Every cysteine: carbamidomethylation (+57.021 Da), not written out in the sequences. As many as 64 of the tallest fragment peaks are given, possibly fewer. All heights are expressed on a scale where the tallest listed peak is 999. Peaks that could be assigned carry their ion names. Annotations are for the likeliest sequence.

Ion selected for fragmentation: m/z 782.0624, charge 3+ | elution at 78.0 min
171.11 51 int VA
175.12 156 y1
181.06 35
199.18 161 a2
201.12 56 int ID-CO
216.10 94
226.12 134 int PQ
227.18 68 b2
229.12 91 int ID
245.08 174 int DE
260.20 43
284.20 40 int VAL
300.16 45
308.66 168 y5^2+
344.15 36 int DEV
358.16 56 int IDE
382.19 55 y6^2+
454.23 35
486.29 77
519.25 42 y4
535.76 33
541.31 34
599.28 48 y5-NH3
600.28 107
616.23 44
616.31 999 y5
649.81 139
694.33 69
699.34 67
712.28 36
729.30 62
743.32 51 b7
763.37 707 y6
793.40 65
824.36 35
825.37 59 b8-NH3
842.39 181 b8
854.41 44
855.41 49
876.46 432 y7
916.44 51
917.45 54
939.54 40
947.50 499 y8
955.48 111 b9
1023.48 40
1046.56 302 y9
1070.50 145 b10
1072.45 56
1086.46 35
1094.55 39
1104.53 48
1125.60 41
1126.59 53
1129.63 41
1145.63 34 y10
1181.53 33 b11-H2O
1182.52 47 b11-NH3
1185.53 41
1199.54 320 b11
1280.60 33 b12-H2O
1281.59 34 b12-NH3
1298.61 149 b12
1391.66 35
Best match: LIDGNDDVIDEVVALFPQTDR
Match confidence: 99%
PTMs: none; Theoretical neutral mass: 2343.1594 Da; Precursor mass error: +2.5 ppm; Explained intensity: 76%; Backbone bonds with an ion: 13 of 20; From protein: Dual-action ribosomal maturation protein DarP (darP, Q7N042); Protein positions: 122-142; Organism: Photorhabdus laumondii; Precursor neutral mass: 2343.165 Da

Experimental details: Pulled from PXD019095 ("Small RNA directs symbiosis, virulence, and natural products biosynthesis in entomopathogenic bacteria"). The material is from Photorhabdus laumondii. Protein cleavage by trypsin. Instrument used: Q Exactive.